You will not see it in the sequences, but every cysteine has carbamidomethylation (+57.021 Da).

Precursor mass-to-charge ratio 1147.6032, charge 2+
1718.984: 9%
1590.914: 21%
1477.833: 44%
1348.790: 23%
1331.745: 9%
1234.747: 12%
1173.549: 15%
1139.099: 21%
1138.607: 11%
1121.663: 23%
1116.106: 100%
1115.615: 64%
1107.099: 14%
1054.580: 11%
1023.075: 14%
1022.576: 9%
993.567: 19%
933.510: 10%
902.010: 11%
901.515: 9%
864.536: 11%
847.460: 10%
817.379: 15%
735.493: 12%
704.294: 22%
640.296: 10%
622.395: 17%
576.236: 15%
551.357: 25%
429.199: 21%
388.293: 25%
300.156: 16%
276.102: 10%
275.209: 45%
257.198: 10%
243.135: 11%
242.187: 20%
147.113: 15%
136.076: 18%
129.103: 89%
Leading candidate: ADLEM[+15.9949]QIENLKEELAYLKK (99%)
Modified residues: oxidation on M5 | Formula: C101H168N24O34S | Calculated monoisotopic mass: 2293.1875 Da | Share of listed intensity explained: 75% | Bond coverage: 15 of 18 | Species: Homo sapiens | Observed mass: 2293.192 Da | Order not shown by the fragments: A1-D2, E12-L14
Ions assigned:
m/z 129.10: y1-H2O
m/z 275.21: y2
m/z 1477.83: y12
m/z 551.36: y4
m/z 388.29: y3
m/z 1121.66: y9
m/z 1348.79: y11
m/z 704.29: b6
m/z 1590.91: y13
m/z 1139.10: parent-NH3 2+
m/z 429.20: b4
m/z 242.19: int(LK)
m/z 993.57: y8
m/z 136.08: imm Y
m/z 622.40: y5
m/z 300.16: b3
m/z 576.24: b5
m/z 817.38: b7
m/z 147.11: y1
m/z 1173.55: b10
m/z 1023.08: y17-CH4SO 2+ 13C
m/z 1234.75: y10
m/z 1138.61: parent-H2O 2+
m/z 902.01: y15-CH4SO 2+ 13C
m/z 243.14: int(LE)
m/z 1054.58: y17 2+
m/z 933.51: y15 2+
m/z 276.10: int(M[+15.9949]Q)
m/z 257.20: y2-H2O
m/z 640.30: b6-CH4SO
m/z 1022.58: y17-CH4SO 2+
m/z 901.52: y15-CH4SO 2+
m/z 1718.98: y14

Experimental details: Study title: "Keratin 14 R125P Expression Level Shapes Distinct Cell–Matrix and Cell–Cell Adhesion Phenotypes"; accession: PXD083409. The sample originates from Homo sapiens. Recorded for this sample: material: integrin adhesion complexes from keratinocytes; time: 72 h culture; extract: DTBP-crosslinked integrin adhesion complex isolation, in-gel trypsin digestion. The protease here was trypsin. MS/MS acquired on Q Exactive HF.